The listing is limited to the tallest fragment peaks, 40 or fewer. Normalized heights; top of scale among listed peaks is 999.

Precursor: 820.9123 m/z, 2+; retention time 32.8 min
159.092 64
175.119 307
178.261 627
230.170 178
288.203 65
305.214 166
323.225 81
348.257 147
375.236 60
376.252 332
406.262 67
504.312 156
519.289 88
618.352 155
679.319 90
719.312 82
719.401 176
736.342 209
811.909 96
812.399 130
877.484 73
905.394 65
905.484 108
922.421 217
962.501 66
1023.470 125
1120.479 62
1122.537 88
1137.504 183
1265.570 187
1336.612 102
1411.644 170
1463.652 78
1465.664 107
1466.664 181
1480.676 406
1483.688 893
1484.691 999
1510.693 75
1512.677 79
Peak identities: y1 +R 175.119, y2 +L 288.203, y3 +S 375.236, y5 +GS 519.289, y6 +C(+57.02) 679.319, y7 +G 736.342, y8 +W 922.421, y9 +T 1023.470, y10 +N 1137.504, y11 +Q 1265.570, b1 +(+304.21)-A 376.252, b2 +Q 504.312, b3 +N 618.352, b4 +T 719.401, b5 +W 905.484, b6 +G 962.501, b7 +C(+57.02) 1122.537, y7-17 719.312, y8-17 905.394, y10-17 1120.479, a1 348.257, a5 877.484, parent-18^2 811.909, parent-17^2 812.399, immonium W 159.092, tag ion 305.214
ID: (+304.21)-AQNTWGC(+57.02)GSSLR, 0.99
Mods: a TMTpro tag on the N-terminus and carbamidomethylation on C7 | Calculated monoisotopic mass: 1639.8061 Da | Share of listed intensity explained: 46% | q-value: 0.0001 | Protein match: Prelamin-A/C (Lmna, P48678) | Protein positions: 516-527 | Stretches of unproven order: G8-S9

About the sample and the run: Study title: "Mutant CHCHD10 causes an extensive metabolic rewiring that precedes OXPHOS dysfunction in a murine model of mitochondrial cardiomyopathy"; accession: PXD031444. Species of origin: Mus musculus. Sample details: material: heart. The digest was prepared with trypsin. The spectra come from Orbitrap Fusion Lumos, and fragmentation was by HCD.